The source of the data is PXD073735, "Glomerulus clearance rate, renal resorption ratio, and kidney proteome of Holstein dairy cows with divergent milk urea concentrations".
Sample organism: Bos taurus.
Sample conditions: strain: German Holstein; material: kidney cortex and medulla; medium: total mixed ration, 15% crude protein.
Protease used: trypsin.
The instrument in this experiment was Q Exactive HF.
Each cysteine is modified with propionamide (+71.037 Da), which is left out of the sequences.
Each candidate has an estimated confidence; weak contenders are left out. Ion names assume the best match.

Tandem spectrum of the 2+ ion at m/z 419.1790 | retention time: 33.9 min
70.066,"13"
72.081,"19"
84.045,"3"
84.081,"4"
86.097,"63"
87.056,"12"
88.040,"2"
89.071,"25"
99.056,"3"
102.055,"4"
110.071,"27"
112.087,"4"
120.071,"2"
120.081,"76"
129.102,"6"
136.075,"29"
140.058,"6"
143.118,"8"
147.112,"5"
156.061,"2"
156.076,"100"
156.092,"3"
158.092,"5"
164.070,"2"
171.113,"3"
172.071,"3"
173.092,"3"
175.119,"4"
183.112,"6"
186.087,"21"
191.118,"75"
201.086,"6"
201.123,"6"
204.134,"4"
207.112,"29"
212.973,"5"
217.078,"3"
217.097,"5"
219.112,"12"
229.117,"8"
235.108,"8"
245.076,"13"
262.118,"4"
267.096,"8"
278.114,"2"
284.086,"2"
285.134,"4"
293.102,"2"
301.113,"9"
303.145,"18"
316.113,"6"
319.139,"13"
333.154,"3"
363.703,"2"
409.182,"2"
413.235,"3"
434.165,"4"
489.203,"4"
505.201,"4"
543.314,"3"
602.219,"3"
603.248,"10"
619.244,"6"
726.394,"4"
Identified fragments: none
Putative IDs: unassigned
Measured neutral mass: 836.343 Da